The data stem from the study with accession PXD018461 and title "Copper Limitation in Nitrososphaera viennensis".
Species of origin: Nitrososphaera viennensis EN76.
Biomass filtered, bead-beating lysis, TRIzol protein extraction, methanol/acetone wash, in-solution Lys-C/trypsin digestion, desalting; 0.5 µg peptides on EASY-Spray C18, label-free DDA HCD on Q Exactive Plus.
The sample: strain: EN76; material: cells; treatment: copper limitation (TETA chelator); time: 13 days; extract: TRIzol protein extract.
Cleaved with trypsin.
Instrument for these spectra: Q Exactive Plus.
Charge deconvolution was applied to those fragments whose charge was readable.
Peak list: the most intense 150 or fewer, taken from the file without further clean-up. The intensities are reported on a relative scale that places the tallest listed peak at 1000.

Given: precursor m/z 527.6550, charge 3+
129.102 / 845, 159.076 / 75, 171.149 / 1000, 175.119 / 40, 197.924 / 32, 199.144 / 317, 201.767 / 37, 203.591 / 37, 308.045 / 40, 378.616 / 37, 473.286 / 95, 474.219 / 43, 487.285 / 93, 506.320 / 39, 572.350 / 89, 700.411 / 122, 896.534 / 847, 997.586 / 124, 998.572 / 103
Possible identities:
1. VVSAVKTPVQVAGGIR - 90%
Calculated mass: 1579.9410 Da; Backbone bonds with an ion: 7 of 15; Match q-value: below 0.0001; Protein match: 1-(5-phosphoribosyl)-5-[(5-phosphoribosylamino)methylideneamino] imidazole-4-carboxamide isomerase (hisA, A0A060HU26); Taxon: Nitrososphaera viennensis; Measured neutral mass: 1579.943 Da
Matched peaks:
159.08 → int. SA
171.15 → a2
175.12 → y1
199.14 → b2
473.29 → y5
572.35 → y6
700.41 → y7
896.53 → y9
997.59 → y10